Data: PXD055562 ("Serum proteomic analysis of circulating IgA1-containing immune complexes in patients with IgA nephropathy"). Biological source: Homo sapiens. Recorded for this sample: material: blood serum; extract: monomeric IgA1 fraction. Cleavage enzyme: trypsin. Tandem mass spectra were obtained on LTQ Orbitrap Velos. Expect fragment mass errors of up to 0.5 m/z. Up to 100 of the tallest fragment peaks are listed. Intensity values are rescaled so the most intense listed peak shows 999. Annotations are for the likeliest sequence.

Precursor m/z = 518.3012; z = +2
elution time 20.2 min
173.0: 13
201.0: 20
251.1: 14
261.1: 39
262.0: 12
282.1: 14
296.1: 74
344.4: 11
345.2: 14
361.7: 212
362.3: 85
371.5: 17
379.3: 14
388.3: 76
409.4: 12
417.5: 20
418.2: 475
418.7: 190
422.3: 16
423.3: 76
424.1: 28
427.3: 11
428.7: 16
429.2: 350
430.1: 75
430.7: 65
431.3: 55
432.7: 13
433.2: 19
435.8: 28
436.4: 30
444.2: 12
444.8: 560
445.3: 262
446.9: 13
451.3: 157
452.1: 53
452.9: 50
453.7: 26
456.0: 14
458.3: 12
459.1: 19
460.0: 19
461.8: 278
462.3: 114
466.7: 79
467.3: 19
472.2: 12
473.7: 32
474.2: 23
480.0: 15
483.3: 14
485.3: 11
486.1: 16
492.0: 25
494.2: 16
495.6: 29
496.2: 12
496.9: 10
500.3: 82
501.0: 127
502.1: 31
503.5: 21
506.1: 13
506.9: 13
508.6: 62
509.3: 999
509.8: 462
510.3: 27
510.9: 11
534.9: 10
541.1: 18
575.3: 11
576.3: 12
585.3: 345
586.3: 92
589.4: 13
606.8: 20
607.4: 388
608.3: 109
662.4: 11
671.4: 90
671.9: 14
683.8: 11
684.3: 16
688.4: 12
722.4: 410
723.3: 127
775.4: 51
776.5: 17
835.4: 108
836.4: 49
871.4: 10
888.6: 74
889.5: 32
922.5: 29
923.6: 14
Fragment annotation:
- y2 +LE, 261.1
- y4 +PA, 429.2
- y5 +R, 585.3
- y6 +H, 722.4
- y6++, 361.7
- y7 +L, 835.4
- y7++, 418.2
- y8 +S, 922.5
- y8++, 461.8
- b4, 451.3
- b5 +R, 607.4
- b7 +PA, 775.4
- b8 +L, 888.6
- b8++, 444.8
- b3-H2O, 296.1
- a4, 423.3
- parent-H2O++, 509.3
- y4 iso1, 430.1
- b4 iso1, 452.1
- y5 iso1, 586.3
- b5 iso1, 608.3
- y6 iso1, 723.3
- b7 iso1, 776.5
- y7 iso1, 836.4
- b8 iso1, 889.5
- y8 iso1, 923.6
Ranking: {"LSLHRPALE": "99%"}
Calculated monoisotopic mass: 1034.5873 Da; Cleavages seen: 7 of 8; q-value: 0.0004; Specificity: one end was not made by the enzyme